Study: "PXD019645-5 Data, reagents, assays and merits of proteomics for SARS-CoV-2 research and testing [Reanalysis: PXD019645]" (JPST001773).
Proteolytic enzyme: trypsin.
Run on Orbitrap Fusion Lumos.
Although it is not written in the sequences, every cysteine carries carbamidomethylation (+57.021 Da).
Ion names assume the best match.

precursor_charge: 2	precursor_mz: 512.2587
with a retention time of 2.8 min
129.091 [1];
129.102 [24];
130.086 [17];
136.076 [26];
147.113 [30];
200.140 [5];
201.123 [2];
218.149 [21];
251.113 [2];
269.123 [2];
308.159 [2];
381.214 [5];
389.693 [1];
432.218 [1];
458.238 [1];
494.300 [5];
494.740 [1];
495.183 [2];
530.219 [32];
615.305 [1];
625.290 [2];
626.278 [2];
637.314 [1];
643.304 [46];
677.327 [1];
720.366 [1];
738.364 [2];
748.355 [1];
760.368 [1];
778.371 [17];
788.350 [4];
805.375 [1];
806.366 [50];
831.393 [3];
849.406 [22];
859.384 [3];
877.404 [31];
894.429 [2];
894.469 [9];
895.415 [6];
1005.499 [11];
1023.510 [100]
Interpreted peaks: y1-H2O at 129.102, y1-NH3 at 130.086, Imm-Y at 136.076, y1 at 147.113, y2-H2O at 200.140, y2-NH3 at 201.123, y2 at 218.149, b2-NH3 at 269.123, y3 at 381.214, y4 at 494.300, b4 at 530.219, a5 at 615.305, b5-H2O at 625.290, b5-NH3 at 626.278, b5 at 643.304, y6 at 738.364, a6 at 778.371, b6-H2O at 788.350, b6 at 806.366, a7 at 849.406, b7 at 877.404, y7 at 894.469, precursor at 1023.510
Peptide: EREDLYAK
Confidence in the match: 99%
Mods: none
Elemental formula: C44H70N12O16
Share of listed intensity explained: 91%
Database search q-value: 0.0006
Order not shown by the fragments: E3-D4